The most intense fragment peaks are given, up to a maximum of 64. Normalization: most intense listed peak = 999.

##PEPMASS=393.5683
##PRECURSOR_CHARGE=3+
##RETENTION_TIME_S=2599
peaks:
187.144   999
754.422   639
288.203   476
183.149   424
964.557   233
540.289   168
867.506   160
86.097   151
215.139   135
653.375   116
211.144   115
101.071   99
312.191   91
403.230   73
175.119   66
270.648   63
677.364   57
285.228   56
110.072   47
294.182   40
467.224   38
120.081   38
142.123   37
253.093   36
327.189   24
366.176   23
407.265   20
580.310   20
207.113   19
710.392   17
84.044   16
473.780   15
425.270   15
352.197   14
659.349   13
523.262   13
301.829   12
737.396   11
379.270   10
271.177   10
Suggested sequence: TLPITIHDIR
Match confidence: near certain, 99%
Next best: n/a
PTMs: none
Formula: C53H91N15O15
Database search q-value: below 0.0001
Organism: Sordaria macrospora
Measured neutral mass: 1177.683 Da
Ions assigned: 175.119 is y1, 288.203 is y2, 403.230 is y3, 540.289 is y4, 270.648 is y4²⁺, 653.375 is y5, 327.189 is y5²⁺, 754.422 is y6, 867.506 is y7, 964.557 is y8, 215.139 is b2, 312.191 is b3, 271.177 is y2-NH3, 523.262 is y4-NH3, 737.396 is y6-NH3, 473.780 is y8-H2O²⁺, 294.182 is b3-H2O, 407.265 is b4-H2O, 187.144 is a2, 183.149 is int(LP-CO), 211.144 is int(LP), 253.093 is int(HD), 352.197 is int(TIH), 366.176 is int(IHD), 467.224 is int(TIHD), 677.364 is int(PITIHD), 86.097 is Imm-L/I, 110.072 is Imm-H

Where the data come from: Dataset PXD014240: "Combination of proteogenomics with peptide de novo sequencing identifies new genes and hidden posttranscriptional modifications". Biological source: Sordaria macrospora. Conditions of this sample: strain: R19027 (wild type); genotype: wild type; genome: PRJNA391581; material: mycelium; time: 7 days; medium: BMM liquid medium; method: trypsin digestion, pH 8. The protein sample was treated with trypsin for digestion.